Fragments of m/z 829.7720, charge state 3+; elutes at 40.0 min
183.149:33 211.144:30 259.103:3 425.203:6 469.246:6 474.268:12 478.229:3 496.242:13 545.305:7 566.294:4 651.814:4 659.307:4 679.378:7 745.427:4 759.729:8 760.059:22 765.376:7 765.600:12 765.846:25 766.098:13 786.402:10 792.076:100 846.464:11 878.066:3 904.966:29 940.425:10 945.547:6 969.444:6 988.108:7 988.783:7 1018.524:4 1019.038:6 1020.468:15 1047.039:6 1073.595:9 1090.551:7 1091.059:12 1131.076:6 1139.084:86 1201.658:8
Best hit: LPPSGGGLPSAQSHQQVTSLAPTTR
P(correct): 0.99
Mods: none | Formula: C106H175N33O36 | Mass error: +2.6 ppm | Share of listed intensity explained: 67% | Measured neutral mass: 2486.294 Da | Order not fixed by the main ion series: P9-H14, S19-L20, P22-R25
Fragment assignments: 183.149 = a2, 211.144 = b2, 259.103 = internal SGGG, 474.268 = y4, 545.305 = y5, 566.294 = b7, 679.378 = b8, 745.427 = y7, 759.729 = y23^3+, 792.076 = y24^3+, 846.464 = y8, 904.966 = y17^2+, 945.547 = y9, 1018.524 = y20^2+, 1047.039 = y21^2+, 1073.595 = y10, 1090.551 = y22^2+, 1091.059 = y22^2+ isotope, 1139.084 = y23^2+, 1201.658 = y11

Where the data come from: Species of origin: Homo sapiens. Fragmented by HCD.